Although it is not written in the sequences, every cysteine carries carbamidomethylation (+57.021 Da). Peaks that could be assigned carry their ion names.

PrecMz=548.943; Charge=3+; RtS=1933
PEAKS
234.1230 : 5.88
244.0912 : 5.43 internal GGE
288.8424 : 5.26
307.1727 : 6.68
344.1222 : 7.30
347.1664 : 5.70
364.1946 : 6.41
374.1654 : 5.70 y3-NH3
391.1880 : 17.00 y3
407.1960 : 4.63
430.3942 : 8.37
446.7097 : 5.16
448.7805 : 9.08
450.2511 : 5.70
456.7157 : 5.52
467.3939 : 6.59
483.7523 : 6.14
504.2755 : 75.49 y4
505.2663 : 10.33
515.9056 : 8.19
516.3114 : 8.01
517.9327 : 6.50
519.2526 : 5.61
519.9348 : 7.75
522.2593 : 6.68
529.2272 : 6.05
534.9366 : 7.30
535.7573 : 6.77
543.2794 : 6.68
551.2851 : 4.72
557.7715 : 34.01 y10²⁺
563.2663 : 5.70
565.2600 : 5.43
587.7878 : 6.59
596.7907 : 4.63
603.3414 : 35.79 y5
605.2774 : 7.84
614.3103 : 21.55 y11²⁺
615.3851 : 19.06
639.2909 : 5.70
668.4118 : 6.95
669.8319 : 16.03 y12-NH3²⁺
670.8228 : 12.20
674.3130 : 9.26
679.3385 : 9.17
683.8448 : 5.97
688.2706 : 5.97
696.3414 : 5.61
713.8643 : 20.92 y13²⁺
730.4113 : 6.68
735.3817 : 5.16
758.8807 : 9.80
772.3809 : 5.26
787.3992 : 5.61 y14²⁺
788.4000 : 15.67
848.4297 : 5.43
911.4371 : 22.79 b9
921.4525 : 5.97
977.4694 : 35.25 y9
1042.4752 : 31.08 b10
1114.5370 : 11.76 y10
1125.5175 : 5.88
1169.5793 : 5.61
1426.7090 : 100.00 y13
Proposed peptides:
1) AFAQLHGGEMVIESR: 99%
Theoretical neutral mass: 1643.8090 Da
Matched intensity: 56%
Bonds covered: 9 of 14
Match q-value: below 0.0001
From protein: Histidine protein kinase DivJ (divJ, Q03228)
Protein's organism: Caulobacter vibrioides
Neutral mass: 1643.807 Da

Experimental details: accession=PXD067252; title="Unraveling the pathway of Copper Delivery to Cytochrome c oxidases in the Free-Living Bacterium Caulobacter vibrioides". Species of origin: Caulobacter vibrioides NA1000. Conditions of this sample: strain: NA1000; material: whole cells. enzyme=trypsin. Measured on timsTOF Pro.